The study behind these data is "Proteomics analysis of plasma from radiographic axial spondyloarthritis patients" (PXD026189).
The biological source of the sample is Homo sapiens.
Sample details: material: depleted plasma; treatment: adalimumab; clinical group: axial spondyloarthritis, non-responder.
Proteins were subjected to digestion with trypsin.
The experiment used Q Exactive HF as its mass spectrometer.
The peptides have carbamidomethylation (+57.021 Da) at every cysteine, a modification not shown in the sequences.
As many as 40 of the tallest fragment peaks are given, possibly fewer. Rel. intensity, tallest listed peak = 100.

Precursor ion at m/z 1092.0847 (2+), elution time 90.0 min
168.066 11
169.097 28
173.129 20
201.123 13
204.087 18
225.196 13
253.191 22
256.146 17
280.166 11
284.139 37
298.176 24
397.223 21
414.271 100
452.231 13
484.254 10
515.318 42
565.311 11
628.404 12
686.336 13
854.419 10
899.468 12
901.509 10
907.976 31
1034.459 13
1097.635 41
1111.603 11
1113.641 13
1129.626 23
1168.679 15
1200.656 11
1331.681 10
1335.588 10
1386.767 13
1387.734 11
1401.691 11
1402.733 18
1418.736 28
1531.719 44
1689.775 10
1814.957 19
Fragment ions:
- 169.097: int PA
- 173.129: a2
- 201.123: b2
- 280.166: b3-H2O
- 298.176: b3
- 414.271: y4
- 484.254: int APW[+15.9949]L
- 515.318: y5
- 628.404: y6
- 899.468: y16-NH3²⁺
- 901.509: y8
- 907.976: y16²⁺
- 1097.635: y10
- 1168.679: y11
- 1402.733: y13
- 1814.957: y16
Match: SLPAPW[+15.9949]LSM[+15.9949]APVSWITPGLK
Reliability: likely, 65%
Runners-up: SLPAP[+15.9949]WLSM[+15.9949]APVSWITPGLK - unlikely, 5%